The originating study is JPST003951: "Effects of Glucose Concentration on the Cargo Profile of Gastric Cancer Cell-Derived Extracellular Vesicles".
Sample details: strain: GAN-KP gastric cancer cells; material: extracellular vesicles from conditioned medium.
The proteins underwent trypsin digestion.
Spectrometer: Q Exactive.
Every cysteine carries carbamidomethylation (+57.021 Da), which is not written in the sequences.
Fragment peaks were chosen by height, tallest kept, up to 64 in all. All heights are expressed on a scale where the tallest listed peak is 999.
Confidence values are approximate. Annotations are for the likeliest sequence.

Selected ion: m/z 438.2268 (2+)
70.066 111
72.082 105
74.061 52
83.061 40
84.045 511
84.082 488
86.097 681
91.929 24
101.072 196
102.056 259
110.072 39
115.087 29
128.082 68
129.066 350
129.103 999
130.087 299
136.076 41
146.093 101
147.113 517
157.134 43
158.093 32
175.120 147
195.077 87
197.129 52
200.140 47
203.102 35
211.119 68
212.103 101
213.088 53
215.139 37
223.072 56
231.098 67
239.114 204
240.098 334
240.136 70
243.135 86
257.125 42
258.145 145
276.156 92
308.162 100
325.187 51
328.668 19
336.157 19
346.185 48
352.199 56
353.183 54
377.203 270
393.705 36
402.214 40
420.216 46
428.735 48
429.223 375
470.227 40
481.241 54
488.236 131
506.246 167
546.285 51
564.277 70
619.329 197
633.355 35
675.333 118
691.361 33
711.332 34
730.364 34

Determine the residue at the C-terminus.
That is lysine (K).

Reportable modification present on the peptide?
No, there is none to report.

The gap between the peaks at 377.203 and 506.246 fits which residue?
The step is 129.043; glutamate (E) has residue mass 129.043 and matches it.

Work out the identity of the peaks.
147.11 (y1 +K), 276.16 (y2 +E), 377.20 (y3 +T), 506.25 (y4 +E), 619.33 (y5 +L), 257.13 (b2 +QQ), 129.10 (y1-H2O), 130.09 (y1-NH3), 258.15 (y2-H2O), 488.24 (y4-H2O), 730.36 (y6-NH3), 239.11 (b2-H2O), 240.10 (b2-NH3), 352.20 (b3-H2O), 353.18 (b3-NH3), 481.24 (b4-H2O), 711.33 (b6-H2O), 101.07 (a1), 429.22 (precursor-H2O^2), 203.10 (internal ET-CO), 213.09 (internal ET-H2O), 215.14 (internal LE-CO), 231.10 (internal ET), 243.14 (internal LE), 74.06 (imm T), 84.05 (imm E-H2O), 84.08 (imm K-NH3), 86.10 (imm L/I), 102.06 (imm E)

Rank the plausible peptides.
QQLETEK
Confidence: near certain

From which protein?
Ezrin (Ezr, P26040), residues 321 to 327.

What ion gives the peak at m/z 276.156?
Ion: y2. m/z: 276.156. Corresponds to the last 2 residues (EK), charge 1+.